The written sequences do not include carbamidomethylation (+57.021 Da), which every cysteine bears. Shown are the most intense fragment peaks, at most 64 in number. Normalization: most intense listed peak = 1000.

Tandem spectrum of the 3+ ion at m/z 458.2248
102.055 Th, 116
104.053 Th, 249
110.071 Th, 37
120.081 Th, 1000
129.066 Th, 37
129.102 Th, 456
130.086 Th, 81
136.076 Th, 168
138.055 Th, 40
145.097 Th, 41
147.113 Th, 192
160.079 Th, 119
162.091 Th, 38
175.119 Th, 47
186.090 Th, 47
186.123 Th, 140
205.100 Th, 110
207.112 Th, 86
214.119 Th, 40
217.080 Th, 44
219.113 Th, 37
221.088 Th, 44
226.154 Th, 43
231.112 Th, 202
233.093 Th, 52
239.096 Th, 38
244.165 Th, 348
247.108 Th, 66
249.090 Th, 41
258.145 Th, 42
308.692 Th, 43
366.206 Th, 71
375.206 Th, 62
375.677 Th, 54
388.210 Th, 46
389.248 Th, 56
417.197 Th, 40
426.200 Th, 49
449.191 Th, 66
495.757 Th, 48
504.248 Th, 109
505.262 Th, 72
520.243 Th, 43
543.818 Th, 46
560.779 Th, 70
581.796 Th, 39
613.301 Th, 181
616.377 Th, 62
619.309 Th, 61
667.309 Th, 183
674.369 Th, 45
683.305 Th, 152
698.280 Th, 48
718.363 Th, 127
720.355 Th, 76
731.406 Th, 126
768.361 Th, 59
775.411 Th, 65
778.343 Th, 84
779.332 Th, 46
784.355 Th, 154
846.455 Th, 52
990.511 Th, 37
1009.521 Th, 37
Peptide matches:
#1 FSEYKAEEIEK, probability 0.99
PTMs: none
Calculated monoisotopic mass: 1371.6558 Da
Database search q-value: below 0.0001
Stretches of unproven order: S2-E3, A6-E10
What each peak is: immonium E at 102.055 | immonium F at 120.081 | y(1)-H2O at 129.102 | y(1)-NH3 at 130.086 | immonium Y at 136.076 | y(1) at 147.113 | a(2) at 207.112 | y(2)-H2O at 258.145 | y(8)^2 at 505.262 | y(9)-H2O^2 at 560.779 | y(10)^2 at 613.301 | y(6) at 718.363 | y(7) at 846.455 | y(8) at 1009.521
Likely also present: M[Oxidation]TYEMPK, 2+, precursor 458.20. Ions: y(2) at 244.165 | b(2) at 249.090 | y(3) at 375.206 | y(4) at 504.248 | y(5) at 667.309 | y(6) at 768.361

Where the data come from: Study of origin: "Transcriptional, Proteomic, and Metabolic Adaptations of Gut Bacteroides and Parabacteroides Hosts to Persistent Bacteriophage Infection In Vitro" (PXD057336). Proteolysis was carried out with trypsin. Which instrument and fragmentation? Orbitrap Exploris 480 and HCD.